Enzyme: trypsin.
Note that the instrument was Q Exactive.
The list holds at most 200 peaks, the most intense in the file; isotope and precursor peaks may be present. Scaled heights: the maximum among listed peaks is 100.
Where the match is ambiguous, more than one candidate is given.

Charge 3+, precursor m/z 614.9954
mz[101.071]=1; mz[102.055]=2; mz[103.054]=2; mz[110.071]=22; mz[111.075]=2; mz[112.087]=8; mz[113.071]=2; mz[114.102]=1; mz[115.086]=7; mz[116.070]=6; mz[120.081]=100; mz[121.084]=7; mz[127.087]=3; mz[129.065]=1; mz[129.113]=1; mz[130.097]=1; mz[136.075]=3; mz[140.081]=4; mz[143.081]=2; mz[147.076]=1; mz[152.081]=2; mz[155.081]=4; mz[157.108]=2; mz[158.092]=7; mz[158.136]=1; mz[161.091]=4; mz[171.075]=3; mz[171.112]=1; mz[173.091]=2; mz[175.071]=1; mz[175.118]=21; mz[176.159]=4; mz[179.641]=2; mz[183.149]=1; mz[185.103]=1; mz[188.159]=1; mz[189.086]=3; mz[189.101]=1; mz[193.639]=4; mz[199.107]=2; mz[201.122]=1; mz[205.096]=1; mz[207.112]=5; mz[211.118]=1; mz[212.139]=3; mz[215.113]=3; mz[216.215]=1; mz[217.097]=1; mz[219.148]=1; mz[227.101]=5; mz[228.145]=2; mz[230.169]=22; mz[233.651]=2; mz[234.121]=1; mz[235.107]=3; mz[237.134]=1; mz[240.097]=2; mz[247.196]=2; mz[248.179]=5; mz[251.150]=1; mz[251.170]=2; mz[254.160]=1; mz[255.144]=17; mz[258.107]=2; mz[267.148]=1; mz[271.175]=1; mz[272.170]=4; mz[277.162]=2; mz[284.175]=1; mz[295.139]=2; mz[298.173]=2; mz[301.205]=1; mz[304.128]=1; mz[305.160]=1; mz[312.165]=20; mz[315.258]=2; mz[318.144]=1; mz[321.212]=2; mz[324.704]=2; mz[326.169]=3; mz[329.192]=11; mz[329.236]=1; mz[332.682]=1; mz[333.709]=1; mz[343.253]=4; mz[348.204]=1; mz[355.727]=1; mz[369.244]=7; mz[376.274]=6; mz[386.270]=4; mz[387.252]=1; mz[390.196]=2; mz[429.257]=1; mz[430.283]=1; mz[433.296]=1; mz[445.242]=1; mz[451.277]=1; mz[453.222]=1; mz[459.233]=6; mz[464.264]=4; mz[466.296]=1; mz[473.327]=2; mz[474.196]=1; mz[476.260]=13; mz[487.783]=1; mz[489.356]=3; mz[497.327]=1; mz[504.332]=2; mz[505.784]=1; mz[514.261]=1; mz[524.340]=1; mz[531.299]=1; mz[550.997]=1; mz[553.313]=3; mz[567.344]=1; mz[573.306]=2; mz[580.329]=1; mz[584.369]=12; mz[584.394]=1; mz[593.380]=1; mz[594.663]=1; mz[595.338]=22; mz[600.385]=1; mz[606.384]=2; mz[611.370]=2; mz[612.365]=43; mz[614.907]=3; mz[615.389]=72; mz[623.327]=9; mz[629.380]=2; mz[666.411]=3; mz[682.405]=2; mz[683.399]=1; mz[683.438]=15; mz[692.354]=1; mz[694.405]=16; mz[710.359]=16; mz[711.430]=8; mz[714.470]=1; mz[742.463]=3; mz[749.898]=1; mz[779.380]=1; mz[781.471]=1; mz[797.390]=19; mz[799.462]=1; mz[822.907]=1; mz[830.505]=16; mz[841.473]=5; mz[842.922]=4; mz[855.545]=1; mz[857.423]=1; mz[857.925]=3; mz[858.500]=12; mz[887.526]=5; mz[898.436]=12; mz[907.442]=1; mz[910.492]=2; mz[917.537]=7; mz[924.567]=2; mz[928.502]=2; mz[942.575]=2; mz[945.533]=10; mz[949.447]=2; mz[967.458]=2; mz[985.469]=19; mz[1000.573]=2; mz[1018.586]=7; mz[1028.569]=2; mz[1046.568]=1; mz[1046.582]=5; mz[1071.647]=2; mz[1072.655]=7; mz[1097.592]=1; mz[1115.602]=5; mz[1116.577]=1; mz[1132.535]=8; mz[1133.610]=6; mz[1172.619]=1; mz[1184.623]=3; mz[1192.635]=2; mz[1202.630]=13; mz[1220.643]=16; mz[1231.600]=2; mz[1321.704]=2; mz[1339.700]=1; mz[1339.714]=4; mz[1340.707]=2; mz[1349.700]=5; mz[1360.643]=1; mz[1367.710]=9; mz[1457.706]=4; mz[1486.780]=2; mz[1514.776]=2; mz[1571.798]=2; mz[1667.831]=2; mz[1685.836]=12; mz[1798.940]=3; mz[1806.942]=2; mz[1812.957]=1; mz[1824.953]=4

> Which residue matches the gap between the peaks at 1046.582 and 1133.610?
It works out to 87.028, which fits serine (S) (residue mass 87.032).

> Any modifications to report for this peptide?
Yes - a TMT 6/10/11-plex tag on the N-terminus.

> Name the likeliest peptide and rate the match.
[TMT6plex]-RPEVFSTSSFFGPR
Probability correct: 0.99

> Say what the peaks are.
102.055  Imm-E
112.087  Imm-R-NH3
120.081  Imm-F
121.084  Imm-F isotope
127.087  int. GP-CO
129.113  Imm-R
147.076  int. SS-CO
155.081  int. GP
157.108  y1-H2O
158.092  y1-NH3
161.091  int. ST-CO
171.075  int. ST-H2O
175.071  int. SS
175.118  y1
189.086  int. ST
193.639  b1++
199.107  int. PE-CO
205.096  int. FG
207.112  int. FS-CO
217.097  int. FS-H2O
227.101  int. PE
230.169  whole tag
233.651  b2-NH3++
235.107  int. FS
254.160  y2-H2O
255.144  y2-NH3
272.170  y2
298.173  b3-NH3++
312.165  y5++
326.169  int. PEV
329.192  y3
386.270  b1
390.196  y7-H2O++
459.233  y4-NH3
464.264  b6-H2O++
466.296  b2-NH3
476.260  y4
584.369  a3
595.338  b3-NH3
612.365  b3
623.327  y5
683.438  a4
692.354  y6-H2O
694.405  b4-NH3
710.359  y6
711.430  b4
779.380  y7-H2O
797.390  y7
830.505  a5
841.473  b5-NH3
858.500  b5
898.436  y8
917.537  a6
928.502  b6-NH3
945.533  b6
967.458  y9-H2O
985.469  y9
1018.586  a7
1028.569  b7-H2O
1046.582  b7
1115.602  b8-H2O
1116.577  b8-NH3
1132.535  y10
1133.610  b8
1202.630  b9-H2O
1220.643  b9
1231.600  y11
1339.714  a10
1340.707  a10 isotope
1349.700  b10-H2O
1360.643  y12
1367.710  b10
1457.706  y13
1486.780  a11
1514.776  b11
1571.798  b12

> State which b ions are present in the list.
b1, b3, b4, b5, b6, b7, b8, b9, b10, b11 and b12.

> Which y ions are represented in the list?
y1, y2, y3, y4, y5, y6, y7, y8, y9, y10, y11, y12 and y13.